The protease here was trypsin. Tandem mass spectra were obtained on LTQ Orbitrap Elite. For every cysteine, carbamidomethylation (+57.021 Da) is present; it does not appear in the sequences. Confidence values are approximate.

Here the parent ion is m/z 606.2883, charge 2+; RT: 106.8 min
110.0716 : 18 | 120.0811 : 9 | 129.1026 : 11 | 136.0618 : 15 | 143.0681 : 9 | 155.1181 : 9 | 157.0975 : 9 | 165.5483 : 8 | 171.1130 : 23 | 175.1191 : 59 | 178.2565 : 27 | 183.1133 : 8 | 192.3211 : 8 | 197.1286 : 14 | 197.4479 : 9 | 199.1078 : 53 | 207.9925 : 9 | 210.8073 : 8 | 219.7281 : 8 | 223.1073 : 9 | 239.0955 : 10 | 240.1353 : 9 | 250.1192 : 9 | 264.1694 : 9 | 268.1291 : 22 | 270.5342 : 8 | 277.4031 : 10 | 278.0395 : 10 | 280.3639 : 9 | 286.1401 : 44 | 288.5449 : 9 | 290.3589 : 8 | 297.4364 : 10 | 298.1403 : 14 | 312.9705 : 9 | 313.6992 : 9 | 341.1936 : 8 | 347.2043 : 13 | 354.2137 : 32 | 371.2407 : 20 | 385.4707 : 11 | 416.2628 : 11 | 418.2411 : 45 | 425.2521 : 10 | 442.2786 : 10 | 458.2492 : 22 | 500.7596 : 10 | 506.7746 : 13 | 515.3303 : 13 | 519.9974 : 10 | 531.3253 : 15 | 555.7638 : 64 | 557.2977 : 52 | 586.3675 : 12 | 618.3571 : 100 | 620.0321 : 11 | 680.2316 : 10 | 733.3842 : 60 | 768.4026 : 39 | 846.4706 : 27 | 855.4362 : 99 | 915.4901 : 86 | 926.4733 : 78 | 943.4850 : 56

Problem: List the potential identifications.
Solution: TPS[Phospho]LDSIAATR
Confidence: near certain

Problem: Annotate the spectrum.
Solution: a2 171.1130, y1 175.1191, b2 199.1078, b3-98 268.1291, y3 347.2043, y4 418.2411, y9-98(2+) 458.2492, y10-98(2+) 506.7746, y5 531.3253, y10(2+) 555.7638, precursor-98(2+) 557.2977, y6 618.3571, y7 733.3842, y8 846.4706, y9-98 915.4901

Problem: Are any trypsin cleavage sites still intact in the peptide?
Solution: None were missed.

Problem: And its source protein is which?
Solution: Angiomotin-like protein 2 (Amotl2, Q8K371), residues 750 to 760.

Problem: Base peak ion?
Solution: Peak at m/z 618.3571, assigned y6: the last 6 residues (SIAATR), charge 1+.

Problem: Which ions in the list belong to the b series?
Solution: b2.